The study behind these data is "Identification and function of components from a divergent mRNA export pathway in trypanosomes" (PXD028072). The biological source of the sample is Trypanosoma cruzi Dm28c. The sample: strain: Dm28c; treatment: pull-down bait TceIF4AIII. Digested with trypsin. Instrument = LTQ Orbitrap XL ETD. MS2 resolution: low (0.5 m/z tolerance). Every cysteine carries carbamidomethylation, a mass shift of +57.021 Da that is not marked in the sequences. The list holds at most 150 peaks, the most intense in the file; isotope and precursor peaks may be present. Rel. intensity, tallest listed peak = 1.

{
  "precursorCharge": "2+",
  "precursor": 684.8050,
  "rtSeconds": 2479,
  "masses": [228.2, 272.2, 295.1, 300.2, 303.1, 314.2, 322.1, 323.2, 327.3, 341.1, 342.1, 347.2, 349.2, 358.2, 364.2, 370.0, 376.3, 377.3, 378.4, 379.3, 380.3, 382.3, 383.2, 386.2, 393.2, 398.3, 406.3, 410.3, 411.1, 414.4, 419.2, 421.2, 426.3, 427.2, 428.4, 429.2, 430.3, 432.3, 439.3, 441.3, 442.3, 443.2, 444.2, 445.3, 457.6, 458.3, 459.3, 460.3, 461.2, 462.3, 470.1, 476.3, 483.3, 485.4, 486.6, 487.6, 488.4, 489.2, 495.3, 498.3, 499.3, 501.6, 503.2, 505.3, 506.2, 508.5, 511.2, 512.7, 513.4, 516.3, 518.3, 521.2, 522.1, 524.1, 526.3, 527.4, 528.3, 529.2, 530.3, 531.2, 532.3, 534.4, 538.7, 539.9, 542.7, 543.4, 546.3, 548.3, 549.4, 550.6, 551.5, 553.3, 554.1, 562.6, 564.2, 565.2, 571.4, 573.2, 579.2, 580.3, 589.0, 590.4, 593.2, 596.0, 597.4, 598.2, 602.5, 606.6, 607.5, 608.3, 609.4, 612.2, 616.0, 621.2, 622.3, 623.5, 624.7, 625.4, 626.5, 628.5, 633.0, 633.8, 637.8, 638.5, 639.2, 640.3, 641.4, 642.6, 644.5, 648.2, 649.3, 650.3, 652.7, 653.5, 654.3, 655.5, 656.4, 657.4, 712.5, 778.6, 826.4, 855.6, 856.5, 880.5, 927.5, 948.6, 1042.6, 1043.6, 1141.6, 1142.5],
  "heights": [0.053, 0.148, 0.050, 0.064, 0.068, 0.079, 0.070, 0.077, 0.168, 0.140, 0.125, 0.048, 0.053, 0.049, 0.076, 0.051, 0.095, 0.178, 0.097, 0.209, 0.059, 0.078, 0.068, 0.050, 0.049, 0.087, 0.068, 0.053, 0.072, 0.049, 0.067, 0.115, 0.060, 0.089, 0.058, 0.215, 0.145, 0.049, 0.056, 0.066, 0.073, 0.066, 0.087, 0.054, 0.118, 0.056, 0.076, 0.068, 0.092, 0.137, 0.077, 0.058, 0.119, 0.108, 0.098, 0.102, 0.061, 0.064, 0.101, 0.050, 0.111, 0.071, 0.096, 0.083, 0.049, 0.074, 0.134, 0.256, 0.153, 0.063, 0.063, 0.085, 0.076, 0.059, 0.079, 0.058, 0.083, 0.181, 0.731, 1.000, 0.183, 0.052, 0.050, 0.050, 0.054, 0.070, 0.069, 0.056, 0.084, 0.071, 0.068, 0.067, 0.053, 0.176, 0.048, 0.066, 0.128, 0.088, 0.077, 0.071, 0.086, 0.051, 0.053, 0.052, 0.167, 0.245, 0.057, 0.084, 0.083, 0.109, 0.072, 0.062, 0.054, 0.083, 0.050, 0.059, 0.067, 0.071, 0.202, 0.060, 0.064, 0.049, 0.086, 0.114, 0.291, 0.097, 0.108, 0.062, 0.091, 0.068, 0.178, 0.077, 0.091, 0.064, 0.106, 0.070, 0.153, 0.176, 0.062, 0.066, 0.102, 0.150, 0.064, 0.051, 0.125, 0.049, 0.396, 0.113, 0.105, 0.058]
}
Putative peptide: NLVDTNWM(ox)GM(ox)R
Conf.: near certain, 99%
Chemical formula: C56H89N17O19S2
Intensity explained: 13%
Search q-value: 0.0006
Protein: Bms1-type G domain-containing protein (TCDM_07080, V5DBA6)
Protein's organism: Trypanosoma cruzi
Order taken from the database: N1-L2, W7-M8, M10-R11
Explained peaks:
* 322.1 = y2
* 379.3 = y3
* 712.5 = y5
* 826.4 = y6
* 927.5 = y7
* 1042.6 = y8
* 1141.6 = y9
* 571.4 = y9(2+)
* 228.2 = b2
* 327.3 = b3
* 442.3 = b4
* 543.4 = b5
* 657.4 = b6
* 380.3 = y3 iso1
* 1043.6 = y8 iso1
* 1142.5 = y9 iso1